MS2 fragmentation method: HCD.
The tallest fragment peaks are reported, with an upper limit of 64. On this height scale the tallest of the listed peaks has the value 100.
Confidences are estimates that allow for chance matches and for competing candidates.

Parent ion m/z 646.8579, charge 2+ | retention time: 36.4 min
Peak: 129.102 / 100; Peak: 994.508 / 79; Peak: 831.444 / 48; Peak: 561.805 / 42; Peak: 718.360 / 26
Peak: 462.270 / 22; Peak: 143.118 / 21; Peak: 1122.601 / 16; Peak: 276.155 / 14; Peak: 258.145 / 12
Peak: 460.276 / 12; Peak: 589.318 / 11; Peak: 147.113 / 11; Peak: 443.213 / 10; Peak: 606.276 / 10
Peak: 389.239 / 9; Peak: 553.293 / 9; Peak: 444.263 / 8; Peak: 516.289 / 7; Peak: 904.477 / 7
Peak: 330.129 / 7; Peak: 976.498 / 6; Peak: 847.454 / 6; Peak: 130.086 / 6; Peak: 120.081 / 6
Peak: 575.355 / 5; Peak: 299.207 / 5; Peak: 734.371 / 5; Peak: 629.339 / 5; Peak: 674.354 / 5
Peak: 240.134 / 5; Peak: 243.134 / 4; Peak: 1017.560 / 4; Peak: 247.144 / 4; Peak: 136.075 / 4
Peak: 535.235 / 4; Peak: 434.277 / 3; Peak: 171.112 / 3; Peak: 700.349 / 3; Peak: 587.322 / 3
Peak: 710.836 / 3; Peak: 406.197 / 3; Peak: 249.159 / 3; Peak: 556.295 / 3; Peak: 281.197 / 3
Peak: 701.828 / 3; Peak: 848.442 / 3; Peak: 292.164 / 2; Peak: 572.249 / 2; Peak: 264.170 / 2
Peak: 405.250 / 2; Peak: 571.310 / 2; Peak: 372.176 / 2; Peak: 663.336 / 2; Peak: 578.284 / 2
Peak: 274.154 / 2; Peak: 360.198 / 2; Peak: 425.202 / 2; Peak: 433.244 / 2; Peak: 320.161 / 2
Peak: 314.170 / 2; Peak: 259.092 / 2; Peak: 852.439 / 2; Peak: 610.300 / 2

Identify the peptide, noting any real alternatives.
GLKYIEEAIEK
Estimated probability: 99%

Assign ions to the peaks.
mz,ion
129.102,y1-18
994.508,y8
831.444,y7
561.805,y9^2+
718.360,y6
462.270,b4
143.118,a2
1122.601,y9
276.155,y2
258.145,y2-18
460.276,y4
589.318,y5
147.113,y1
443.213,int IEEA
389.239,y3
553.293,y9-17^2+
444.263,b4-18
904.477,b8
330.129,int EEA
976.498,y8-18
130.086,y1-17
575.355,b5
299.207,b3
243.134,int IE
1017.560,b9
136.075,Y immonium
535.235,int YIEE
434.277,a4
171.112,b2
700.349,y6-18
406.197,int YIE
281.197,b3-18
292.164,int KY
264.170,int KY-28
405.250,int LKY
571.310,y5-18
372.176,int IEE
314.170,int EAI
259.092,int EE

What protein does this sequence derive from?
Glutamine synthetase (GLUL, P15104), residues 266 to 276.

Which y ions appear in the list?
y1, y2, y3, y4, y5, y6, y7, y8 and y9.

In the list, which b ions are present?
b2, b3, b4, b5, b8 and b9.